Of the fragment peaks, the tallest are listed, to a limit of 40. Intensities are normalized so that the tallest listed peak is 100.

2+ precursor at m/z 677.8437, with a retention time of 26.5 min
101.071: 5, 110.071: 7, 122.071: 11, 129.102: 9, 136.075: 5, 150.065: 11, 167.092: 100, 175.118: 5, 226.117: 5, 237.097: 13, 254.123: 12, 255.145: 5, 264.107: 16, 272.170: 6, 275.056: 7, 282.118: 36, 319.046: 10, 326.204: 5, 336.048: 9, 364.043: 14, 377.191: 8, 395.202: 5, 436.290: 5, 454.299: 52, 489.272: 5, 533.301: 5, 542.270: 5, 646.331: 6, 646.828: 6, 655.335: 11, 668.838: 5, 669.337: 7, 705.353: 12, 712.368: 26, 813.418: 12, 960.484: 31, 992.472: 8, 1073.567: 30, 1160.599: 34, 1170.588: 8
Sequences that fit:
* [+57.0215]-HSIFTPQTNPR: 45%
* H[+57.0215]SIFTPQTNPR: 45%
The fragments leave the site open.
Precursor neutral mass: 1353.673 Da
Ion assignments, assuming the first: a1 at 167.092, b2 at 282.118, y10 at 1160.599, y8 at 960.484, y9 at 1073.567, y6 at 712.368, b2-H2O at 264.107, a2 at 254.123, y7 at 813.418, b3-H2O at 377.191, imm(H) at 110.071, parent-H2O++ M+1 at 669.337, y2 at 272.170, parent-H2O++ at 668.838, b3 at 395.202, imm(Q) at 101.071, y2-NH3 at 255.145, int(PQ) at 226.117, y1 at 175.118, b4 at 542.270

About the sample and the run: Proteolytic enzyme: trypsin. Run on Q Exactive, fragmented with HCD.